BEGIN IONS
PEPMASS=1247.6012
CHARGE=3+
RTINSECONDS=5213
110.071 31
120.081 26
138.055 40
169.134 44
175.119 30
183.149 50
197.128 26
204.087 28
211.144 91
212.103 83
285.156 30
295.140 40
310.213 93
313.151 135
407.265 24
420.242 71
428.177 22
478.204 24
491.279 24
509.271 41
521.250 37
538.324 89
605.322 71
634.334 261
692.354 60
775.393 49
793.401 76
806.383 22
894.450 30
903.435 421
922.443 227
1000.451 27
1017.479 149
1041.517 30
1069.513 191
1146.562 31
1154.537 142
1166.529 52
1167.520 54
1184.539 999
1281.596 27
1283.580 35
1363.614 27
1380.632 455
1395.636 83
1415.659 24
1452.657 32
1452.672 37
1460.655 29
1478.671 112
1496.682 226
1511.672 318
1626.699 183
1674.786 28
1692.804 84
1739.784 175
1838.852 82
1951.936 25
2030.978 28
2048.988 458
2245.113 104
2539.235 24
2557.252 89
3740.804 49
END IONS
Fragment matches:
175.119	y1 +R
521.250	y5
634.334	y6 +L
806.383	y8 +GD
903.435	y9 +P
1017.479	y10 +N
1154.537	y11 +H
1283.580	y12 +E
1380.632	y13 +P
1511.672	y14 +M
1626.699	y15 +D
1739.784	y16 +I
1838.852	y17 +V
1951.936	y18 +L
2048.988	y19 +P
2245.113	y21 +PV
2557.252	y24 +PNT
420.242	b1 +[TMTpro]-D
491.279	b2 +A
605.322	b3 +N
692.354	b4 +S
793.401	b5 +T
922.443	b6 +E
1069.513	b7 +F
1184.539	b8 +D
1281.596	b9 +P
1395.636	b10 +N
1496.682	b11 +T
1692.804	b13 +PV
1000.451	y10-NH3
1363.614	y13-NH3
2030.978	y19-H2O
2539.235	y24-H2O
775.393	b5-H2O
1166.529	b8-H2O
1167.520	b8-NH3
1478.671	b11-H2O
1674.786	b13-H2O
894.450	a6
1041.517	a7
3740.804	p
169.134	int PV-CO
183.149	int PL-CO
197.128	int PV
211.144	int PL
212.103	int PN
295.140	int PNT-H2O
310.213	int VPL
313.151	int PNT
407.265	int PVPL
428.177	int DPNT
478.204	int PEHN
509.271	int PNTPV
538.324	int PLVID
110.071	immonium H
120.081	immonium F
Peptide: [TMTpro]-DANSTEFDPNTPVPLVIDMPEHNPGDLGGTMR
Est. probability: 0.99
Formula: C154[13C]7H251N41[15N]2O55S2 | Theoretical neutral mass: 3739.7783 Da | Error: +0.9 ppm | Share of listed intensity explained: 96% | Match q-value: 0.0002 | From protein: CTP synthase 2 (Ctps2, Q5U2N0) | Residues: 418-449 | Species: Rattus norvegicus | Neutral mass: 3739.782 Da | Stretches of unproven order: P12-V13, G25-D26, G28-M31

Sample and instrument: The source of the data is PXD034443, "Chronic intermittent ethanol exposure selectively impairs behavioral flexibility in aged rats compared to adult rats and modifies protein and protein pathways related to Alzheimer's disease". The specimen is from Rattus norvegicus. Recorded for this sample: material: hippocampus; time: young adult (8 weeks old at start); tmt mix: ethanol gavage and water gavage rats; fraction: 14. The digest was prepared with trypsin. Analysis was carried out on Q Exactive HF.